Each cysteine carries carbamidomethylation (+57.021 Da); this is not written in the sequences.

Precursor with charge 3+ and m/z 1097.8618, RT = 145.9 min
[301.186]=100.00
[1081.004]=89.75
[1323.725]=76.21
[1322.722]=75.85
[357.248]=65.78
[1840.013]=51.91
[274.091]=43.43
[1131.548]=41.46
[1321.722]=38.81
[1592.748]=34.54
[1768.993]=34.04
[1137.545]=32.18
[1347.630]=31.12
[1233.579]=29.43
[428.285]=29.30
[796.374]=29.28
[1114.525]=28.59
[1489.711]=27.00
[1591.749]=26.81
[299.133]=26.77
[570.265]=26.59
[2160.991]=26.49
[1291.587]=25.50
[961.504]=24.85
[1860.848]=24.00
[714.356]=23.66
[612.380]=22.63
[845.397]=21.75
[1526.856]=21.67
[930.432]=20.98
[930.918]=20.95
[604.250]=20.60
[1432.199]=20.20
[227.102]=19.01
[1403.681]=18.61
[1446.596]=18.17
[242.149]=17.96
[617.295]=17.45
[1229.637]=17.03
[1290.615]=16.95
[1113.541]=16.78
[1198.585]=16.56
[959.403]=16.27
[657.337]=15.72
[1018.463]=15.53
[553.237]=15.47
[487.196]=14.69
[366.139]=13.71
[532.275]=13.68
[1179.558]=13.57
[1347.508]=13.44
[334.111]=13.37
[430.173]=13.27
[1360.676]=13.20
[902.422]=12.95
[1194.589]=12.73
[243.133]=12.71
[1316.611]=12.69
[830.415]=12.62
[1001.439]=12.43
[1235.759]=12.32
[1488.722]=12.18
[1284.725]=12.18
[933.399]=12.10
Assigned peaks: y(3) at 301.186; y(22)^2 at 1081.004; b(11) at 1131.548; y(16) M+1 at 1592.748; y(23)^2 at 1137.545; y(14) at 1347.630; y(12) at 1233.579; y(16)^2 at 796.374; b(11)-NH3 at 1114.525; b(15) at 1489.711; y(16) at 1591.749; b(3) at 299.133; int. PGFGPN at 570.265; y(22) at 2160.991; y(7) at 714.356; y(8) at 845.397; y(19)^2 at 930.432; y(12)^2 at 617.295; y(13) at 1290.615; b(11)-H2O at 1113.541; y(6) at 657.337; b(10) at 1018.463; b(5) at 487.196; int. PSSFI at 532.275; b(4) at 430.173; b(10)-NH3 at 1001.439
First choice: SPNMGPSSFILPGFGPNPFGGPPGHMGPMQPGK, probability 90%
Mods: none
Molecular formula: C149H219N39O40S3
Cleavages seen: 15 of 32
From protein: Family with sequence similarity 120 member C (FAM120C, A0A671VDP7)
Position in protein: 350-382
Taxon: Sparus aurata
Observed mass: 3290.564 Da
Stretches of unproven order: S1-N3, P6-I10, P12-F14, P16-N17, P18-F19, P22-H25, P28-Q30, P31-K33

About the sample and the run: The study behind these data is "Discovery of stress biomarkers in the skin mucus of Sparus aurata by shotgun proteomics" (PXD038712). The biological material was derived from Sparus aurata. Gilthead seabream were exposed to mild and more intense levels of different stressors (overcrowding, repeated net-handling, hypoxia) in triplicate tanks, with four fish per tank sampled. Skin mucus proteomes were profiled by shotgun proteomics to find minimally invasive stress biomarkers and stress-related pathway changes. Conditions of this sample: material: skin mucus; treatment: hypoxia. Proteins were cut into peptides with trypsin. What were the spectra measured on? Q Exactive.